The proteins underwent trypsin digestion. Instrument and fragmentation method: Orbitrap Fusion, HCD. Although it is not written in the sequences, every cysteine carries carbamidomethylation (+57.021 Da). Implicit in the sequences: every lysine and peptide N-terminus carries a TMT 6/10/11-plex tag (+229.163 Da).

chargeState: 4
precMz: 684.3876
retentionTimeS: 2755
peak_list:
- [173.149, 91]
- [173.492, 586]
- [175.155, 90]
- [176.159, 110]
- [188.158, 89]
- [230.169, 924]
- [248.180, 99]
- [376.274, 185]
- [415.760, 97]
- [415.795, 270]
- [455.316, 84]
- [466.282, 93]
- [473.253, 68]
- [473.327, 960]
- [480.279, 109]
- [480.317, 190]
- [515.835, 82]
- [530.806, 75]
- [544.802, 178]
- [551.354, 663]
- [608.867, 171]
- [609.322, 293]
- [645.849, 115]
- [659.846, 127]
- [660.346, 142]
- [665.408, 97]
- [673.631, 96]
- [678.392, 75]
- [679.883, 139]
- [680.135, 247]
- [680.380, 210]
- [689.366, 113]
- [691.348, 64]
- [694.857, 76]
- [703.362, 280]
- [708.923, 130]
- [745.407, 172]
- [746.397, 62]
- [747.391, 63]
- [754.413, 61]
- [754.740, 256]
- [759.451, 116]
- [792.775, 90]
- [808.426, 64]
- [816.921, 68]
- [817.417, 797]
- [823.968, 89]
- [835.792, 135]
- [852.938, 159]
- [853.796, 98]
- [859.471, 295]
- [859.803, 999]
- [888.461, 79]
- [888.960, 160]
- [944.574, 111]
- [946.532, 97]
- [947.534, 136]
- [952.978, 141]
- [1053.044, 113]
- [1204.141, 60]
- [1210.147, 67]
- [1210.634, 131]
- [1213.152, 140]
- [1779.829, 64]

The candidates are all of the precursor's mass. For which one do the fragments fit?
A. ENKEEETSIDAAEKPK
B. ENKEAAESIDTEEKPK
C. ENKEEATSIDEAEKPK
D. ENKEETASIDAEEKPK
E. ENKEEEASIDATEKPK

A, peptide ENKEEETSIDAAEKPK. A count of matched b and y ions gives 24 for A, 11 for B, 15 for C, 13 for D and 15 for E.

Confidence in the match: very high
Ion assignments: {"cleaved tag": 230.17, "y1+": 376.27, "b3++": 415.76, "y3++": 415.80, "y2-H2O+": 455.32, "b2+": 473.25, "y2+": 473.33, "b4++": 480.28, "y4++": 480.32, "y5++": 515.84, "b5++": 544.80, "y6++": 551.35, "y7++": 608.87, "b6++": 609.32, "b7++": 659.85, "b7++ isotope": 660.35, "y8++": 665.41, "precursor-H2O++++": 679.88, "precursor-NH3++++": 680.14, "precursor-NH3++++ isotope": 680.38, "b8++": 703.36, "y9++": 708.92, "b14+++": 754.74, "y10++": 759.45, "y15+++": 792.78, "b10++": 817.42, "y11++": 823.97, "b11++": 852.94, "b12++": 888.46, "b12++ isotope": 888.96, "b13++": 952.98}